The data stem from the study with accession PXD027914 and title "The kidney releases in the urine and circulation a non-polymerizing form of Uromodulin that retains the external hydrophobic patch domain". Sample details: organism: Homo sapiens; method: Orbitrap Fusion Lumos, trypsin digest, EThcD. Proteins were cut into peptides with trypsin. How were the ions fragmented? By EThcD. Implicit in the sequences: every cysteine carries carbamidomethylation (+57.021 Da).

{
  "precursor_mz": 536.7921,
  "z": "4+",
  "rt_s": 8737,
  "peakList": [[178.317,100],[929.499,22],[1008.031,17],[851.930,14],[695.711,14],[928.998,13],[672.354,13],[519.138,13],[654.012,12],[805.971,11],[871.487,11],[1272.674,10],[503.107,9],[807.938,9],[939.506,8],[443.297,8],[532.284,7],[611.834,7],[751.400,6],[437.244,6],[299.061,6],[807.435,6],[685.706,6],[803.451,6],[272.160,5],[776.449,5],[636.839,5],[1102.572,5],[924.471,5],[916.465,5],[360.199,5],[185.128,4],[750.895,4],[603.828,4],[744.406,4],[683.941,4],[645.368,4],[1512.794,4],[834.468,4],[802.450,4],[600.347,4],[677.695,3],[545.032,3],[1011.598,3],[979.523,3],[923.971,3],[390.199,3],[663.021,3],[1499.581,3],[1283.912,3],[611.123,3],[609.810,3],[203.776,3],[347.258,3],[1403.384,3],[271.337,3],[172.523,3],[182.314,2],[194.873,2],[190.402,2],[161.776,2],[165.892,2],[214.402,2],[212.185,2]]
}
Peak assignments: 611.834 y_11++ | 923.971 y_16++ | 654.012 y_17+++ +L | 677.695 y_18+++ +A | 532.284 z_5+ | 645.368 z_6+ +L | 437.244 z_8++ +DI | 603.828 z_11++ +YLG | 672.354 z_12++ +H | 851.930 z_15++ +MID | 185.128 b_2+ +LA | 443.297 c_4+ | 802.450 c_7+ +MID | 939.506 c_8+ +H | 1102.572 c_9+ +Y | 1272.674 c_11+ +LG | 636.839 c_11++ | 750.895 c_13++ +DI | 807.435 c_14++ +L | 871.487 c_15++ +K | 928.998 c_16++ +D | 979.523 c_17++ +T | 1008.031 c_18++ +G | 929.499 y_9-NH3+ | 751.400 c_13++ M+1 | 807.938 c_14++ M+1 | 924.471 y_16++ M+1
Candidate peptides:
* LALQMIDHYLGDILKDTGK (0.99)
Modified residues: none
Bond coverage: 14 of 18
Neutral mass: 2143.139 Da